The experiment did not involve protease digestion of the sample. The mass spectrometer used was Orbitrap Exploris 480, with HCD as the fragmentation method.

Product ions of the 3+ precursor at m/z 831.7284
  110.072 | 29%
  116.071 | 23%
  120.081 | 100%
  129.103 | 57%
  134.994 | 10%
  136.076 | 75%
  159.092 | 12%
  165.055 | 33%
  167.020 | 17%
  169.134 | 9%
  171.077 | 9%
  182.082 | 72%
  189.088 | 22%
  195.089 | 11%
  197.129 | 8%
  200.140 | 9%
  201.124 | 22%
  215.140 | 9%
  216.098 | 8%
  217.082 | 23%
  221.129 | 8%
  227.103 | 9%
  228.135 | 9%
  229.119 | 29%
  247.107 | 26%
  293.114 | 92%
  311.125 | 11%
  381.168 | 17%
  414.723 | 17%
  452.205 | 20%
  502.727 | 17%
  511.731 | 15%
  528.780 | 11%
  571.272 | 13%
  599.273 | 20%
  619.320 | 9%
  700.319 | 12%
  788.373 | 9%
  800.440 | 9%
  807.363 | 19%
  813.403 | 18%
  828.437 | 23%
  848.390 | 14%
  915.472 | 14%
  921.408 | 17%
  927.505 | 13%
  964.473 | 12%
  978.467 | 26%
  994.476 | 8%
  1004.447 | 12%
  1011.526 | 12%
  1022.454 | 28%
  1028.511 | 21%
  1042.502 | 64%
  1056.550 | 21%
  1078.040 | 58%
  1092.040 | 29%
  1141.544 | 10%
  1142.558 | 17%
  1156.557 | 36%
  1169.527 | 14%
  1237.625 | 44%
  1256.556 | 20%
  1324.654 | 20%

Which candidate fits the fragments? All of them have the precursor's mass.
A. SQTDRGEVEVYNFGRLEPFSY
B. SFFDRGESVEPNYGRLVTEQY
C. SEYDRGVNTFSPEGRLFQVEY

Best fit: C

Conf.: confident
Marked peaks: F immonium 120.081 | y2-H2O 293.114 | Y immonium 136.076 | y1 182.082 | b18++ 1042.502 | y10 1237.625 | b20++ 1156.557 | VE internal 229.119 | b19++ 1092.040 | b9 1022.454 | b17++ 978.467 | b2 217.082 | a2 189.088 | VE-CO internal 201.124 | b11 1256.556 | y11 1324.654 | b8-H2O++ 452.205 | b7 807.363 | b8 921.408 | b9-H2O++ 502.727 | b9++ 511.731 | b10 1169.527 | b15++ 848.390 | y8 1011.526 | b9-H2O 1004.447 | y2 311.125 | y10++ 619.320 | QV internal 228.135 | QV-CO internal 200.140 | PE internal 227.103 | NT internal 216.098